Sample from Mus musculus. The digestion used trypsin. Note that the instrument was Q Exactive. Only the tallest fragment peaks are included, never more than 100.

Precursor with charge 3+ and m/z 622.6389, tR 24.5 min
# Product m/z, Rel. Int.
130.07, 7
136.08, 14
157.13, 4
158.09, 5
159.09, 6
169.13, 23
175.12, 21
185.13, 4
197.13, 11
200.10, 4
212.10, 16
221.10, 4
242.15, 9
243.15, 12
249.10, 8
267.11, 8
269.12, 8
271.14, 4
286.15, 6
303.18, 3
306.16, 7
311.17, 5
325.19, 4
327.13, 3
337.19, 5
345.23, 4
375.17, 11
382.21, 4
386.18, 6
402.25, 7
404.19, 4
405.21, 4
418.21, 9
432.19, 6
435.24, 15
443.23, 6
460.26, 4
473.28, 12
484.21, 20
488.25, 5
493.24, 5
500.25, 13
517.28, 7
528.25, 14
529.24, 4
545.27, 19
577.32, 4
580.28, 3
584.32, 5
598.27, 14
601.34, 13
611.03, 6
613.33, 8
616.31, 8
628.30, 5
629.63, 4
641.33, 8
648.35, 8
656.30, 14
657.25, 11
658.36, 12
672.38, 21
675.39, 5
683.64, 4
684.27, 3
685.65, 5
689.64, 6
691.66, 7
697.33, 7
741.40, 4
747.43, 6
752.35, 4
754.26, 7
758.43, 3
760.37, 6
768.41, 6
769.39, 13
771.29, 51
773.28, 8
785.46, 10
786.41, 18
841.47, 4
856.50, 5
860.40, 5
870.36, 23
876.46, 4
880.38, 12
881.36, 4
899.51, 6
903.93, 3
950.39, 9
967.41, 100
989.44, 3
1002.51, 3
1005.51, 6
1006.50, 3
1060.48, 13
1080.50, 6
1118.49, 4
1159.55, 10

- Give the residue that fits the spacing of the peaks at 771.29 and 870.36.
  The observed gap, 99.07, agrees with the residue mass of valine (V), 99.07.

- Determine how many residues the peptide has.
  The peptide has 15 residues.

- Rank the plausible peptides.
    LGPNYLQIPVNC(+119.00)PYR: highly likely, 90%

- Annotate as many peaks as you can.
  175.12 y1
435.24 y3
657.25 y4
771.29 y5
870.36 y6
967.41 y7
484.21 y7^2
1080.50 y8
382.21 b4
545.27 b5
658.36 b6
786.41 b7
899.51 b8
158.09 y1-17
418.21 y3-17
754.26 y5-17
950.39 y7-17
528.25 b5-17
641.33 b6-17
768.41 b7-18
769.39 b7-17
517.28 a5
169.13 int(PV-28)
197.13 int(PV)
212.10 int(PN)
242.15 int(LQ)
269.12 int(GPN)
311.17 int(PVN)
375.17 int(PNY)
405.21 int(YLQ)
432.19 int(GPNY)
488.25 int(PNYL)
616.31 int(PNYLQ)
136.08 immonium Y

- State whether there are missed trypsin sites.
  No, none.

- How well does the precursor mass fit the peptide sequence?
  Theoretical m/z 622.6394; mass error -0.8 ppm.

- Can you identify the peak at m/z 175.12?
  m/z 175.12, ion y1, the last residue (R), charge 1+.

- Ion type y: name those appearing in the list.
  y1, y3, y4, y5, y6, y7 and y8.